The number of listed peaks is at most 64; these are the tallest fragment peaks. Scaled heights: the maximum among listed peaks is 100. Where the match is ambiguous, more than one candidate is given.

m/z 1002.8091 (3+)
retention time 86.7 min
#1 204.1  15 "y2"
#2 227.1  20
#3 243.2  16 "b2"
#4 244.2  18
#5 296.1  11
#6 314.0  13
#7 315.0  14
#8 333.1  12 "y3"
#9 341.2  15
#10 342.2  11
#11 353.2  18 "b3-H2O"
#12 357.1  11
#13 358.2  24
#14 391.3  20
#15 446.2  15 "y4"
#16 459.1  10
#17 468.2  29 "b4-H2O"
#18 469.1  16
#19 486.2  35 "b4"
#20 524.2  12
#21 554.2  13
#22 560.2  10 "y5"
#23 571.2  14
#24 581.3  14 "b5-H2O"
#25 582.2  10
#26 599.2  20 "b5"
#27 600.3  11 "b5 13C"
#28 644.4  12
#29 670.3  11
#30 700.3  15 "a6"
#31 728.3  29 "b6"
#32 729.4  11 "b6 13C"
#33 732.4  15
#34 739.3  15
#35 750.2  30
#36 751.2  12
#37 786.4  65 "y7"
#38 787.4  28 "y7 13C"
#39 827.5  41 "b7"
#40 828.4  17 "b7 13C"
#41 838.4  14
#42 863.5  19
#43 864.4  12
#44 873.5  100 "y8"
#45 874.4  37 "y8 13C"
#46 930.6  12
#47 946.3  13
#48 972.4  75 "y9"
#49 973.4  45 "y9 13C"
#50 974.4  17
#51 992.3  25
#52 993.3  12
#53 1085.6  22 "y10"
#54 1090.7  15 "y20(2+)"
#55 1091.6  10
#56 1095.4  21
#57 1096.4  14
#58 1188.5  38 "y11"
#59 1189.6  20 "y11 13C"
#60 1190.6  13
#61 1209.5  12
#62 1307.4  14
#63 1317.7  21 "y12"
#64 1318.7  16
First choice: ELQDIEVPESYSGELECIVSPENIEGK
Conf.: 99%
Elemental formula: C129H204N30O50S
Backbone bonds with an ion: 15 of 26
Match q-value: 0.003
From protein: Titin (TTN, Q8WZ42)
Protein positions: 2272-2298
Protein's organism: Homo sapiens
Order not shown by the fragments: E1-L2, Q3-D4, P8-L15, P21-E22, G26-K27

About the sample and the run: organism=Homo sapiens. Cleaved with trypsin. MS instrument: Orbitrap Fusion Lumos | fragmentation: HCD. Low-resolution MS/MS; allow 0.5 m/z on fragment masses.